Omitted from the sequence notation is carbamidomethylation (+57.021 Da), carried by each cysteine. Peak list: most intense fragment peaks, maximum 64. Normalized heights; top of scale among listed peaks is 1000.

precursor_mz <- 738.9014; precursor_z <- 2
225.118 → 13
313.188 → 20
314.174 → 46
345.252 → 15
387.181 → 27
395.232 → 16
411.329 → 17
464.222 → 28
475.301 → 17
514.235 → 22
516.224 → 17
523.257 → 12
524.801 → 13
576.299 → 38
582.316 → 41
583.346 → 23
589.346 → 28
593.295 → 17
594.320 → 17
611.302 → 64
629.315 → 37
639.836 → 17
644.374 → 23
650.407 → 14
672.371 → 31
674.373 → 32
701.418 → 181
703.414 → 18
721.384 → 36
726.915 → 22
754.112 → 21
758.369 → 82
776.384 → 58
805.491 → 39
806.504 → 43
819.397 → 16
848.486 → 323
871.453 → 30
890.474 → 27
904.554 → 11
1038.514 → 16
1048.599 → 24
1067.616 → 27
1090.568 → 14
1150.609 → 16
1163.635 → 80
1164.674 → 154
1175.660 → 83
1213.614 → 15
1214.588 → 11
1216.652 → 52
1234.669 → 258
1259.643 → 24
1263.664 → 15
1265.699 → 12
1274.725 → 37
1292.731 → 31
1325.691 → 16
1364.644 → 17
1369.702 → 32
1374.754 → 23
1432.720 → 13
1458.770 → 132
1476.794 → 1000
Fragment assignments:
* 314.174 = b3
* 345.252 = y3
* 524.801 = y8^2
* 576.299 = internal-DK(lac)FI
* 582.316 = y9^2
* 611.302 = b5-H2O
* 629.315 = b5
* 674.373 = y11^2
* 701.418 = y6
* 758.369 = b6-H2O
* 776.384 = b6
* 848.486 = y7
* 871.453 = b7-H2O
* 1048.599 = y8
* 1163.635 = y9
* 1213.614 = b10-H2O
* 1214.588 = b10-NH3
* 1216.652 = y10-H2O
* 1234.669 = y10
* 1476.794 = precursor
Likeliest peptide: EIADK(lac)FINEVVK - 0.90
Molecular formula: C67H109N15O22 | Theoretical neutral mass: 1475.7872 Da | Explained intensity: 66% | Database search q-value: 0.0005 | Protein: 4-trimethylaminobutyraldehyde dehydrogenase (Aldh9a1, Q9JLJ2) | Location: 299-310 | Precursor neutral mass: 1475.788 Da | Residues whose order the peaks leave open: I7-E9, V10-K12

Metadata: The sample analysed here came from Mus musculus. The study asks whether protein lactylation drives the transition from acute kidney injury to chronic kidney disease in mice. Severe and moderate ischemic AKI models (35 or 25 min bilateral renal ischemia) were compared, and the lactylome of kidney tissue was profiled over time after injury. The sample: material: kidney. The proteins were cleaved with trypsin. Data were collected on timsTOF Pro. Note that fragments of known charge are reported as if singly charged.